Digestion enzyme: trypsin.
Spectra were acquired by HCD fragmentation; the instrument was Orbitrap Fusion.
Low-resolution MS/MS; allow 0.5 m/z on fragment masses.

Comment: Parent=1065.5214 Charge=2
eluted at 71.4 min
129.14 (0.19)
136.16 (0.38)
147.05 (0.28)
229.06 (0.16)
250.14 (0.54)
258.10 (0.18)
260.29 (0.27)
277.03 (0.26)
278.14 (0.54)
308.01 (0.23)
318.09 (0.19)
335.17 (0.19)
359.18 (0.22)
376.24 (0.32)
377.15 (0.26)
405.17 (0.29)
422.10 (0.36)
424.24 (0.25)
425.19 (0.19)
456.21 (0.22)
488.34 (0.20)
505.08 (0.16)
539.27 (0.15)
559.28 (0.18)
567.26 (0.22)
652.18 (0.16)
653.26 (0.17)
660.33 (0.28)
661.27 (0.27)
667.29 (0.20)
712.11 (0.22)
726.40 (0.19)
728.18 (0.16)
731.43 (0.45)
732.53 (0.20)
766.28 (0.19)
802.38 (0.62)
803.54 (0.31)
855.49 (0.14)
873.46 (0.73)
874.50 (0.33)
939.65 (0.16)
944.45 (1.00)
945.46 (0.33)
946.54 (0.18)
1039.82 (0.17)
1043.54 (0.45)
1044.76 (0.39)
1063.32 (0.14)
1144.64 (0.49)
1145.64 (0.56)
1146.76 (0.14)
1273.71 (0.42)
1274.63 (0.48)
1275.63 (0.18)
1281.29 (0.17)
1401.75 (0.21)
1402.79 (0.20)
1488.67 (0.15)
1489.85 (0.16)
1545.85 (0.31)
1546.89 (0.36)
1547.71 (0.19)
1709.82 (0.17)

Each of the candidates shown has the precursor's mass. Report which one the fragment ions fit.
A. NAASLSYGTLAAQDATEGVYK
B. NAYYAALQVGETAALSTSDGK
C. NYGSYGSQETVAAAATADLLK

C (NYGSYGSQETVAAAATADLLK). Matched b and y ions by option: 2 for A, 3 for B and 18 for C.

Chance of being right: 99%
Peaks accounted for:
129.14: y1-H2O
136.16: imm. Y
147.05: y1
250.14: a2
260.29: y2
278.14: b2
318.09: b3-NH3
335.17: b3
405.17: b4-NH3
422.10: b4
488.34: y4
559.28: y5
567.26: b5-H2O
660.33: y6
712.11: b7-NH3
731.43: y7
732.53: y7 13C
802.38: y8
803.54: y8 13C
855.49: y9-H2O
873.46: y9
874.50: y9 13C
944.45: y10
945.46: y10 13C
1043.54: y11
1144.64: y12
1273.71: y13
1401.75: y14
1402.79: y14 13C
1488.67: y15
1489.85: y15 13C
1545.85: y16
1546.89: y16 13C